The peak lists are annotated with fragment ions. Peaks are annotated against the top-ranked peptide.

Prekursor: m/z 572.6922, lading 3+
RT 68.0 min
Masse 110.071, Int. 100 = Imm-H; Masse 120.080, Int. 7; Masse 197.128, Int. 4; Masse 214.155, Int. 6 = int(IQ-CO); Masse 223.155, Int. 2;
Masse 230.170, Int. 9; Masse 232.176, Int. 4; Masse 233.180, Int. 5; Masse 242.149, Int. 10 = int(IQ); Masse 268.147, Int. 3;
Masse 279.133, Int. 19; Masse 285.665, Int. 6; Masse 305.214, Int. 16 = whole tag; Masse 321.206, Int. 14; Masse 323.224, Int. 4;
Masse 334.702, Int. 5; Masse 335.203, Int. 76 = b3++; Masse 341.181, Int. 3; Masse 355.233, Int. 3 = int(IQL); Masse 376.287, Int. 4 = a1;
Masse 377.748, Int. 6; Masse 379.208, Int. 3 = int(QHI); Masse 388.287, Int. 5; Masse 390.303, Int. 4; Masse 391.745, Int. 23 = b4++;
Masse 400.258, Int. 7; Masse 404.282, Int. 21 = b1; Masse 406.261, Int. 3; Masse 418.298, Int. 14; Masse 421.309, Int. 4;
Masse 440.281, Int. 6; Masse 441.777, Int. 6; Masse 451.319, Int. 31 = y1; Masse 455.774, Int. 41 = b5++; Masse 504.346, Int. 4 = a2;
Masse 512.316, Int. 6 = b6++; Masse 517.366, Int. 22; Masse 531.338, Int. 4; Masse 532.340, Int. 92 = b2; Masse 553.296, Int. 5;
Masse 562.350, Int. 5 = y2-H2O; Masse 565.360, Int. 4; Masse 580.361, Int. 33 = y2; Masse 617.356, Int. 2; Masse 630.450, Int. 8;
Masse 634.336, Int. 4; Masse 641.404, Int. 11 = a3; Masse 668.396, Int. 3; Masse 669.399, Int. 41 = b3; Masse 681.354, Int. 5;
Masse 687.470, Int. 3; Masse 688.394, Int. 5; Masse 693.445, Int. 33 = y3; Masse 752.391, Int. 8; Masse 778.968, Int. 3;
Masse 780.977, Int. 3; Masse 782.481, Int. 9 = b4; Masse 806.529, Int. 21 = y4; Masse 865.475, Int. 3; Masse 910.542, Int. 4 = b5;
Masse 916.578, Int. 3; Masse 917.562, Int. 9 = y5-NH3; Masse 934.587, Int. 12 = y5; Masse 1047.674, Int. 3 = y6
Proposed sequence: [+304.2071]-VQHIQLLQ[+0.9840]K[+304.2071] - firm, 99%
Modifications: a TMTpro tag on the N-terminus, deamidation on Q8 and a TMTpro tag on K9
Monoisotopic mass: 1715.0591 Da
Error: -2.5 ppm
Backbone bonds with an ion: 8 of 8
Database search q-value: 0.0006
Protein match: Fibrinogen alpha chain (FGA, P02671)
Position in protein: 149-157
Order not fixed by the main ion series: none

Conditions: Species of origin: Homo sapiens. Peptides were produced with trypsin as the protease. For these measurements the instrument was Orbitrap Exploris 480 and fragmentation was done by HCD.